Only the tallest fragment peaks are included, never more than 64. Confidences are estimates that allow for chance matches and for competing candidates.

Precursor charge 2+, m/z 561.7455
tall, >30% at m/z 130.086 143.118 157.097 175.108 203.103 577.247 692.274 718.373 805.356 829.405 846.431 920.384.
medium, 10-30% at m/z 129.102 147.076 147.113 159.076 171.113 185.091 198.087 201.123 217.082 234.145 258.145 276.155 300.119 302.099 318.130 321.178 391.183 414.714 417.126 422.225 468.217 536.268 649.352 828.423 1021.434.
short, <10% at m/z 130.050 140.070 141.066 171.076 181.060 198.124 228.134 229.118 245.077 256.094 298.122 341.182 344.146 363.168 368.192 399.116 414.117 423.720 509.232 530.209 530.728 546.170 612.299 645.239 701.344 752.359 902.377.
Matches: {"TTDLDGEDEK": "99%"}
Elemental formula: C44H71N11O23
Theoretical neutral mass: 1121.4724 Da
Neutral mass: 1121.476 Da
Ion assignments:
129.102  y1-H2O
130.086  y1-NH3
147.113  y1
175.108  a2
185.091  b2-H2O
201.123  int. DL-CO
203.103  b2
217.082  int. TD
229.118  int. DL
245.077  int. ED
258.145  y2-H2O
276.155  y2
300.119  b3-H2O
302.099  int. DGE
318.130  b3
344.146  int. DLD
391.183  y3
417.126  int. DGED
577.247  y5
692.274  y6
805.356  y7
902.377  y8-H2O
920.384  y8
1021.434  y9

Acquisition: Enzymatic digestion was performed using trypsin. For these measurements the instrument was Orbitrap Exploris 480 and fragmentation was done by HCD.